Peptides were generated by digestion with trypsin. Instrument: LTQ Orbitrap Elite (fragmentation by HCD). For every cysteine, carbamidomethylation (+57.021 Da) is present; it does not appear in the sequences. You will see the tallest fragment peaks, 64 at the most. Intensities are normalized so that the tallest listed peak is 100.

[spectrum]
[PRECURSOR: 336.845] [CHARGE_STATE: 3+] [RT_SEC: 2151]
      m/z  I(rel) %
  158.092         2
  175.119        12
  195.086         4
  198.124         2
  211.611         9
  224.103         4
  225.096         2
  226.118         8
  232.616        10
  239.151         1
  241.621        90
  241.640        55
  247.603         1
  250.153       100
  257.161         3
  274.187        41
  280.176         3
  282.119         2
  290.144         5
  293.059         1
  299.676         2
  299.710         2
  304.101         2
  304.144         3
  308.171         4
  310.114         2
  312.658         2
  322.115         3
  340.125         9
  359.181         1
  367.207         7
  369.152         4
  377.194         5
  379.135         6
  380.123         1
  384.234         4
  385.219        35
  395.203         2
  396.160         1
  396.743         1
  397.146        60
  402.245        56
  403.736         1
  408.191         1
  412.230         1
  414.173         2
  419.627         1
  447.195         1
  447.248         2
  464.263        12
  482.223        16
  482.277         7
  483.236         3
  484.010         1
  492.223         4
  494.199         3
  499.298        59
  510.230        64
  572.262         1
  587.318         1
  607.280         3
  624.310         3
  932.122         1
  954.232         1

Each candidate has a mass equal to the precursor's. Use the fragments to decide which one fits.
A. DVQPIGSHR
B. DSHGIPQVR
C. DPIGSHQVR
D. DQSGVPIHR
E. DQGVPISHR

Candidate B, DSHGIPQVR.

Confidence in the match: 99%
What each peak is:
158.092  y1-NH3
175.119  y1
195.086  int HG
198.124  int PQ-CO
225.096  int SH
226.118  int PQ
241.640  y4-NH3^2+
250.153  y4^2+
257.161  y2-NH3
274.187  y2
282.119  int SHG
304.144  b6^2+
308.171  int HGI
322.115  b3-H2O
340.125  b3
369.152  a4
379.135  b4-H2O
384.234  y3-H2O
385.219  y3-NH3
395.203  int SHGI
397.146  b4
402.245  y3
403.736  y7^2+
447.248  y8^2+
492.223  b5-H2O
499.298  y4
510.230  b5
607.280  b6